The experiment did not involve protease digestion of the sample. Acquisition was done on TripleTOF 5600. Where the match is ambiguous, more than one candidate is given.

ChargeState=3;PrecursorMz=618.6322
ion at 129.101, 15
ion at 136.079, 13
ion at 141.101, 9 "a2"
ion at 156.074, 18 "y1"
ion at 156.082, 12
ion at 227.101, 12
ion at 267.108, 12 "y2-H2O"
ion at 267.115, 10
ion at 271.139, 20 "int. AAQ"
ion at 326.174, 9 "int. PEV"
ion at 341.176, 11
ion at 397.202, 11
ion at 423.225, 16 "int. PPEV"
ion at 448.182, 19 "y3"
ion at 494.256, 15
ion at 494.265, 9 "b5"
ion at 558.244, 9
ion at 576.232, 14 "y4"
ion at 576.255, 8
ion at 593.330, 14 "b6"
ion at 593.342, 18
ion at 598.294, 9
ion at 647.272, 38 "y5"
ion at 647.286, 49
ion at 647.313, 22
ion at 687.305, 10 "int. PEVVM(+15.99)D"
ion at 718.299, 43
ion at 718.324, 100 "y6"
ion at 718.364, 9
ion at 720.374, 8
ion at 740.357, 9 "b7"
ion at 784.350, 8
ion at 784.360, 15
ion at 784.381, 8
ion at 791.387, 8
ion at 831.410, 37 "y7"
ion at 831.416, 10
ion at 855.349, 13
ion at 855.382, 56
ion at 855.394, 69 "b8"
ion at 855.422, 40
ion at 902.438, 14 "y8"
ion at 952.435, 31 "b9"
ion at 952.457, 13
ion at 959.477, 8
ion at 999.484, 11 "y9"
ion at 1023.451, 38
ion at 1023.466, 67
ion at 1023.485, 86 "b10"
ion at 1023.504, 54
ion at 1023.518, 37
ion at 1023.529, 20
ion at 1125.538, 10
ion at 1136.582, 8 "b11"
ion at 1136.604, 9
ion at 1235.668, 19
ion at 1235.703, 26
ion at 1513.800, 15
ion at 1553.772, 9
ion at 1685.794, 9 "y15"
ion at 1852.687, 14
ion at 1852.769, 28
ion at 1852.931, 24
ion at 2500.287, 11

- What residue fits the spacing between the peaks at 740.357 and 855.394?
  The distance between the peaks is 115.037, which fits the residue mass of aspartate (D), 115.027.

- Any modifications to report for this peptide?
  Reportable modification: yes; oxidation on M7.

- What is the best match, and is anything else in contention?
  APPEVVM(+15.99)DPALAAQYEH
Reliability: 0.99

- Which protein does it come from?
  GTP-binding nuclear protein Ran (RAN, P62826), residues 183 to 199.

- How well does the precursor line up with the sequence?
  theoretical_mz=618.6295; error=+4.4 ppm.

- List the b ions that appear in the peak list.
  b5, b6, b7, b8, b9, b10 and b11.

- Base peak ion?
  The ion y6 gives the peak at m/z 718.324; it corresponds to the last 6 residues (AAQYEH), charge 1+.